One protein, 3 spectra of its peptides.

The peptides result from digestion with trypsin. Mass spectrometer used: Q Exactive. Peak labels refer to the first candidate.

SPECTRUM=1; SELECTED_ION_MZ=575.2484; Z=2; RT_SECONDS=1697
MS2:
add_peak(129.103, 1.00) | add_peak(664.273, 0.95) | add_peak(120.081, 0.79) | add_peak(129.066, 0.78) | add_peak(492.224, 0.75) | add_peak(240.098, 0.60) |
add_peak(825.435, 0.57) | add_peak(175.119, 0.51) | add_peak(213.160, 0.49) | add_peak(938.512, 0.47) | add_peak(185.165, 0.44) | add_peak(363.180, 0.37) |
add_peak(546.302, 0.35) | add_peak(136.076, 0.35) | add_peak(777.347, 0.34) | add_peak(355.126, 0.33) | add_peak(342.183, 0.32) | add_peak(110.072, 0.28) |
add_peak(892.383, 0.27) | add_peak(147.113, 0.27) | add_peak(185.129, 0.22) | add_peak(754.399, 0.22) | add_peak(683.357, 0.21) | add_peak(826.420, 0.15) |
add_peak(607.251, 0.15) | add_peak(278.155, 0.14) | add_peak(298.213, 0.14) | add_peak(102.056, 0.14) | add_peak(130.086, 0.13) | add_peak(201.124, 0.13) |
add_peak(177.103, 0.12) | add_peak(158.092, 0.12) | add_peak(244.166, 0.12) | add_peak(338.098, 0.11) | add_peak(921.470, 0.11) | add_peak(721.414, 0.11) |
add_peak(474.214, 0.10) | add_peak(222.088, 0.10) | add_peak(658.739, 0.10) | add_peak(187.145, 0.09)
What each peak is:
y1 +R: 175.119
y3 +GM: 363.180
y4 +E: 492.224
y5 +D: 607.251
y6 +G: 664.273
y8 +DL: 892.383
y1-17: 158.092
y4-18: 474.214
b2-18: 240.098
b3-18: 355.126
a1: 102.056
Potential peptides:
1) EQDLGDEGMR, probability 0.99
Probable co-eluting peptide: VLIAAHGNSLR (2+, m/z 575.84): b2 213.160, y5 546.302, y6 683.357, y7 754.399, y8 825.435, y9 938.512

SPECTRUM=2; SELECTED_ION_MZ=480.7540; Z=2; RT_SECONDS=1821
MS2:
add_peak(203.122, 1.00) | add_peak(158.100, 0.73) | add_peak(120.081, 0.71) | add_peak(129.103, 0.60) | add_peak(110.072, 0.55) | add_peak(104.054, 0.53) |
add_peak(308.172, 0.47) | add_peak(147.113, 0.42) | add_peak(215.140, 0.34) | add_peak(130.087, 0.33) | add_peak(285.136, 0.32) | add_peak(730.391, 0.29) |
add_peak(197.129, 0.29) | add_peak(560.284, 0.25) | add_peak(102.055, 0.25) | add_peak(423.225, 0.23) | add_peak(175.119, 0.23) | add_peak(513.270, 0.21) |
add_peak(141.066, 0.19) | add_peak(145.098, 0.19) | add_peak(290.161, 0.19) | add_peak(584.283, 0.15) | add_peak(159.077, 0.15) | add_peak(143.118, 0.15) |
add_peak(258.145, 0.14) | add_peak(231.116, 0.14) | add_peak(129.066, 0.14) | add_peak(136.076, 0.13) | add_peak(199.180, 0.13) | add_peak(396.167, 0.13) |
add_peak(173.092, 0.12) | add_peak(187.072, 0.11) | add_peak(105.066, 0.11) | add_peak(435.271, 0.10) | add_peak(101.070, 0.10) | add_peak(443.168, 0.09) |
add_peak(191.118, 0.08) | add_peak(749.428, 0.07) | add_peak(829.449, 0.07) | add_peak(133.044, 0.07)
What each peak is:
y1 +K: 147.113
y3 +FE: 423.225
y4 +H: 560.284
y6 +AV: 730.391
b2 +MV: 231.116
y1-18: 129.103
y1-17: 130.087
y2-18: 258.145
a2: 203.122
HF internal: 285.136
AVH internal: 308.172
immonium E: 102.055
immonium M: 104.054
immonium H: 110.072
immonium F: 120.081
Potential peptides:
1) MVAVHFEK, probability 0.99

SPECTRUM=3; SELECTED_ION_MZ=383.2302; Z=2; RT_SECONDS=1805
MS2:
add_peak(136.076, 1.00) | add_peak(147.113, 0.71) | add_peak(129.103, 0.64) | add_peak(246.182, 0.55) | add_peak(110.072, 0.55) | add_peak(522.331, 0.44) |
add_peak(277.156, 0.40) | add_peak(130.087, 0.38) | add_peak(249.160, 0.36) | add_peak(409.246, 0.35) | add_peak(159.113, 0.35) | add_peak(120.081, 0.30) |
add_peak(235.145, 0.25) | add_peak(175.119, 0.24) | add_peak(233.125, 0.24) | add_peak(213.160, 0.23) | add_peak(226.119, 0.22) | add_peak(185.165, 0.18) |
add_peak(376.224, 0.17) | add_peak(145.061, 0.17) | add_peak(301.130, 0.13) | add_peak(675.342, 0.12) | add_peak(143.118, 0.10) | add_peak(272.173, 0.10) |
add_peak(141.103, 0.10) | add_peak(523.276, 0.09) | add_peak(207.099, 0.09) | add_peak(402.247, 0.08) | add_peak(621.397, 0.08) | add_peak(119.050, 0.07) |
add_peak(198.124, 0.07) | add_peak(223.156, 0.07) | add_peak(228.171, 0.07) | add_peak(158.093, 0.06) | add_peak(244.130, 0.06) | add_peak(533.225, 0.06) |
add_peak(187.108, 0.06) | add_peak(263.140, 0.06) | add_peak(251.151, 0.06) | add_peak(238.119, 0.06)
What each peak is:
y1 +K: 147.113
y2 +V: 246.182
y3 +Y: 409.246
y4 +L: 522.331
y5 +V: 621.397
b2 +GS: 145.061
b3 +V: 244.130
y1-18: 129.103
y1-17: 130.087
y2-18: 228.171
b3-18: 226.119
SV-28 internal: 159.113
VL-28 internal: 185.165
SV internal: 187.108
VL internal: 213.160
YV-28 internal: 235.145
LY-28 internal: 249.160
YV internal: 263.140
LY internal: 277.156
VLY internal: 376.224
immonium Y: 136.076
Potential peptides:
1) GSVLYVK, probability 0.99

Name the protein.
DUF2156 domain-containing protein (FUT82_09750, A0A0B7GVK1, Treponema phagedenis).

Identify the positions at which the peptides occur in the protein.
GSVLYVK (204-210), MVAVHFEK (227-234), EQDLGDEGMR (264-273).

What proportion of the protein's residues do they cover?
A total of 25 of 293 residues (9%).